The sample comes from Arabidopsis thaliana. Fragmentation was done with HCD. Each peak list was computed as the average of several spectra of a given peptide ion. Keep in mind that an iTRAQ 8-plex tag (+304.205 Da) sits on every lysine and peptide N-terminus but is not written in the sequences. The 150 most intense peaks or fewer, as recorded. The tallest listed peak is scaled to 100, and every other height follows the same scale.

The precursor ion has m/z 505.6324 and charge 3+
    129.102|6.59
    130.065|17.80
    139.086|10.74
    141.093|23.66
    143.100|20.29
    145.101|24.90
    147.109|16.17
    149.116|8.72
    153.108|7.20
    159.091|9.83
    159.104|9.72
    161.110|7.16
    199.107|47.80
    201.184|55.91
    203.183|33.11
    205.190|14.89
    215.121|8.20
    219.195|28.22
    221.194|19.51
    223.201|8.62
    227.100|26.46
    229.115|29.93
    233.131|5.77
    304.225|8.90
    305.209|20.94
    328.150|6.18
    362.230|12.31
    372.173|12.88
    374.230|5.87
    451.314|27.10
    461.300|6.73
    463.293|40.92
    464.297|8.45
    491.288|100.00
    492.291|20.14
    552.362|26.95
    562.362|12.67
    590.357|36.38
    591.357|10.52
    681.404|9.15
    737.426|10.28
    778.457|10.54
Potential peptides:
1) WVFPETK - 99%
Modified residues: only the fixed ones
Calculated mass: 1513.8754 Da
Cleavages seen: 6 of 6
From protein: Adenosylhomocysteinase 1 (SAHH1, O23255)
Location: 378-384
Protein's organism: Arabidopsis thaliana
Order taken from the database: none
Matched peaks: b1 at 491.288; a1 at 463.293; b2 at 590.357; y1 at 451.314; y2 at 552.362; tag ion at 305.209; b1 M+1 at 492.291; a2 at 562.362; y4 at 778.457; b2 M+1 at 591.357; b3 at 737.426; Imm-W at 159.091; y3 at 681.404; a1 M+1 at 464.297; PET internal at 328.150